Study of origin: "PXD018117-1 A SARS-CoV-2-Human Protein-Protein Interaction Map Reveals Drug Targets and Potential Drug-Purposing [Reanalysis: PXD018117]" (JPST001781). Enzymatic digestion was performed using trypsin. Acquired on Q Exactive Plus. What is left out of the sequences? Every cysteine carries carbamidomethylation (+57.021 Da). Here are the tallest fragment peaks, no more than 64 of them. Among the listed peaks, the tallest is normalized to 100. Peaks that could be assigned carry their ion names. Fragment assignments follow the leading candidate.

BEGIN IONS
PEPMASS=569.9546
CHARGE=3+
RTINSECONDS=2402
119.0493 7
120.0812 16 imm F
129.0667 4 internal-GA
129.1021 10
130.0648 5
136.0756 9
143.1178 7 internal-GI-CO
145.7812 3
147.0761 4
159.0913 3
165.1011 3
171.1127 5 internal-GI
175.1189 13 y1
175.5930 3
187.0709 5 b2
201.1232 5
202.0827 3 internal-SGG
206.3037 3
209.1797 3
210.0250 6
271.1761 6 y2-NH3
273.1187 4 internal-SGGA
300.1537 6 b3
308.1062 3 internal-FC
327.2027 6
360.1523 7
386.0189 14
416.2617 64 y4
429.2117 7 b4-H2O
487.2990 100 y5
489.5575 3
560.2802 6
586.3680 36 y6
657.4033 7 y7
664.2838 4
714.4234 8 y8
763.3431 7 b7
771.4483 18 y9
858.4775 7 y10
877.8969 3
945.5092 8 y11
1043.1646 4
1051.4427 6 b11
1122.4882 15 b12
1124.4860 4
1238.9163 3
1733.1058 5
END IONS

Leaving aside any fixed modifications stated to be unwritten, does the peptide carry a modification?
None.

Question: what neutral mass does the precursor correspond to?
1706.842 Da; that is (m/z − 1.00728) times 3.

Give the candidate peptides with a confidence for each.
EGIFCGVSSGGAVAGALR
P(correct): 99%
Lower-ranked matches: n/a

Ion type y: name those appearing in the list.
y1, y4, y5, y6, y7, y8, y9, y10 and y11.

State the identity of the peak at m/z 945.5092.
The ion y11 gives the peak at m/z 945.5092; it corresponds to the last 11 residues (SSGGAVAGALR), charge 1+.

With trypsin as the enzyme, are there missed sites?
No.

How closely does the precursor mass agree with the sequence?
Using the theoretical m/z of 569.9543, one obtains an error of +0.6 ppm.